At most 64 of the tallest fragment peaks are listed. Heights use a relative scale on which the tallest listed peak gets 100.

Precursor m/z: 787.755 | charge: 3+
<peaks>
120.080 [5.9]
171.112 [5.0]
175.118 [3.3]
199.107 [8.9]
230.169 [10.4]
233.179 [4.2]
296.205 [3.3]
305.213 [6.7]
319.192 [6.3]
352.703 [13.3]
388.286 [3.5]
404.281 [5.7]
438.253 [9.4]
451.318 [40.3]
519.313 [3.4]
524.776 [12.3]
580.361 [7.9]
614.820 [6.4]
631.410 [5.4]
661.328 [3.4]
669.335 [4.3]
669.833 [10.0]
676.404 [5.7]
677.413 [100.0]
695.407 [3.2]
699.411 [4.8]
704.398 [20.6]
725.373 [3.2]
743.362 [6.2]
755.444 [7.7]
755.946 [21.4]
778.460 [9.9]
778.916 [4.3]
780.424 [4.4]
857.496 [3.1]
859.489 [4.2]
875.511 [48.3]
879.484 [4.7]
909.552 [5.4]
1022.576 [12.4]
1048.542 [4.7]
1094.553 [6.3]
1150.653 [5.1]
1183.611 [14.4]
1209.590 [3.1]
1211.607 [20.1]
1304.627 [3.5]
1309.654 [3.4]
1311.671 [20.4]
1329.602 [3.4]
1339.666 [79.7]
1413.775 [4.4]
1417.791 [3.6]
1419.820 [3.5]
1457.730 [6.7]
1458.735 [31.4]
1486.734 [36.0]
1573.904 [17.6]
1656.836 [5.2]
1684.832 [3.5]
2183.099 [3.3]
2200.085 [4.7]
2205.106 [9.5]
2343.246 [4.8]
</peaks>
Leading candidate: [TMTpro]-ARGDGPW[Trp->Kynurenin]YQFPTPEK[TMTpro]
Reliability: high, 85%
Calculated mass: 2360.2410 Da
Backbone bonds with an ion: 9 of 14
Labelled peaks: immonium F = 120.080, internal PT-CO = 171.112, internal PT = 199.107, tag ion = 305.213, b4++ = 352.703, y1 = 451.318, b7++ = 524.776, y2 = 580.361, b9-H2O++ = 661.328, a4 = 676.404, y3 = 677.413, b4 = 704.398, y4 = 778.460, y5-H2O = 857.496, y5 = 875.511, y6 = 1022.576, b7 = 1048.542, a8 = 1183.611, b8 = 1211.607, a9 = 1311.671, b9 = 1339.666, a10 = 1458.735, b10 = 1486.734, a12 = 1656.836, b12 = 1684.832

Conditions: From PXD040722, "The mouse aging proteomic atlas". Source organism: Mus musculus. Recorded for this sample: strain: C57BL/6J; genotype: wild type; mixed in run: ages 6, 15, 24 and 30 months. Peptides were generated by digestion with trypsin. Mass spectrometer: Orbitrap Fusion Lumos.